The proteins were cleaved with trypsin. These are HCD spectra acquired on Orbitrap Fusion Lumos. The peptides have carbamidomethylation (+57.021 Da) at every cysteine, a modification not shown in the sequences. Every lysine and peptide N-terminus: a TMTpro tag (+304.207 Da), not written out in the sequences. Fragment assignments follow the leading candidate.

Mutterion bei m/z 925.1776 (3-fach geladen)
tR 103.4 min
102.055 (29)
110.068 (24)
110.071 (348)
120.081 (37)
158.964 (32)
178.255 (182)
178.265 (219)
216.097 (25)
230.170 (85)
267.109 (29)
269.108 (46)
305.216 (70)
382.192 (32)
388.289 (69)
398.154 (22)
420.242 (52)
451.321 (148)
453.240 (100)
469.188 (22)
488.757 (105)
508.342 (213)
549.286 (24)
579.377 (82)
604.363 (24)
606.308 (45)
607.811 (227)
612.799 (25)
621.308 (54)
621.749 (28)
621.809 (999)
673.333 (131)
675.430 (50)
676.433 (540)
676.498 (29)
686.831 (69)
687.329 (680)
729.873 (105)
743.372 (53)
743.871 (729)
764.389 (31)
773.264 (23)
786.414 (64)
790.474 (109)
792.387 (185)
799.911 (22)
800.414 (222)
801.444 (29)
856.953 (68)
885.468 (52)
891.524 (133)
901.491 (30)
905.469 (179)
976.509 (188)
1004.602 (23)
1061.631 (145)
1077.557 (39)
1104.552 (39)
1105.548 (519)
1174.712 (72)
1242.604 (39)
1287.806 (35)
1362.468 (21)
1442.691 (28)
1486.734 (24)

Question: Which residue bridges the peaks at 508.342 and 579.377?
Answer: Gap of 71.035 observed, consistent with residue mass 71.037 for alanine (A).

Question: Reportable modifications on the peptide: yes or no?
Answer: No modification to report.

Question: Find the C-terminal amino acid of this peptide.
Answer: K = lysine.

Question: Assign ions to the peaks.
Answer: 451.321 -> y1, 508.342 -> y2, 579.377 -> y3, 676.433 -> y4, 790.474 -> y5, 891.524 -> y6, 1004.602 -> y7, 1061.631 -> y8, 1174.712 -> y9, 1287.806 -> y10, 420.242 -> b1, 549.286 -> b2, 606.308 -> b3, 792.387 -> b4, 905.469 -> b5, 976.509 -> b6, 1105.548 -> b7, 1242.604 -> b8, 621.809 -> b8^2, 687.329 -> b9^2, 1486.734 -> b10, 743.871 -> b10^2, 800.414 -> b11^2, 856.953 -> b12^2, 885.468 -> b13^2, 612.799 -> b8-18^2, 764.389 -> a4, 1077.557 -> a7, 216.097 -> internal-TN, 267.109 -> internal-EH, 269.108 -> internal-HM, 382.192 -> internal-HML, 469.188 -> internal-AEHM, 102.055 -> imm E, 110.071 -> imm H, 305.216 -> cleaved tag

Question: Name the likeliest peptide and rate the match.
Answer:
#1 DEGWLAEHMLILGITNPAGK [very strong, 99%]

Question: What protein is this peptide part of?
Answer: Phosphoenolpyruvate carboxykinase [GTP], mitochondrial (Pck2, Q8BH04), residues 275 to 294.

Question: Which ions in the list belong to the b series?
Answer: b1, b2, b3, b4, b5, b6, b7, b8, b9, b10, b11, b12 and b13.

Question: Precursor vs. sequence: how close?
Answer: A theoretical m/z of 925.1783 puts the error at -0.7 ppm.

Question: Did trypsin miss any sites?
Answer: Zero missed sites.